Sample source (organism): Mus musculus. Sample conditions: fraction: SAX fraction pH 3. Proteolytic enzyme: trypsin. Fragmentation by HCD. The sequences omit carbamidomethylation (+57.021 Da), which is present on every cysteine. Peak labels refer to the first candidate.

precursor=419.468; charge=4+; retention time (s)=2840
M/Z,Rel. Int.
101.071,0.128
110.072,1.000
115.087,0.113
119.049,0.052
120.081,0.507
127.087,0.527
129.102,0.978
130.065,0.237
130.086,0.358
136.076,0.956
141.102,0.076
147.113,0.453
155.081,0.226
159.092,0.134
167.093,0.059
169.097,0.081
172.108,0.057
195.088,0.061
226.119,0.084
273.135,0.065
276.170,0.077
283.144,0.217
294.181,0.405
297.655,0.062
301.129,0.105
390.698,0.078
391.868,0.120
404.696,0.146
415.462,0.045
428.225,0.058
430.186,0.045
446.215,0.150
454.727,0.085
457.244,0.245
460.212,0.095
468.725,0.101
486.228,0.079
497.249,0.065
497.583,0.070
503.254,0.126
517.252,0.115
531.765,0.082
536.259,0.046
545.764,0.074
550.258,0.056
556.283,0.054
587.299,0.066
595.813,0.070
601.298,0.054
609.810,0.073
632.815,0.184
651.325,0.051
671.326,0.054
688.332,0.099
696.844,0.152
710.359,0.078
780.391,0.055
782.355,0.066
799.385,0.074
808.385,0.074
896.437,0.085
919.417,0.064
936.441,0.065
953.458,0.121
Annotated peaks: 147.113 (y1); 294.181 (y2); 457.244 (y3); 297.655 (y4^2); 651.325 (y5); 632.815 (y10^2); 696.844 (y11^2); 497.249 (y12^3); 609.810 (b11^2); 129.102 (y1-18); 130.086 (y1-17); 276.170 (y2-18); 545.764 (y8-18^2); 688.332 (y11-17^2); 169.097 (b2-17); 226.119 (b5-17^2); 601.298 (b11-17^2); 127.087 (int(GP-28)); 155.081 (int(GP)); 167.093 (int(GH-28)); 195.088 (int(GH)); 273.135 (int(HY-28)); 301.129 (int(HY)); 428.225 (int(GVRD)); 101.071 (immonium Q); 110.072 (immonium H); 120.081 (immonium F); 136.076 (immonium Y); 159.092 (immonium W); 497.583 (y12^3+i)
Candidate peptides:
1. KGPQGVRDWGHYFK | 99%
Intensity explained: 71%
Precursor neutral mass: 1673.843 Da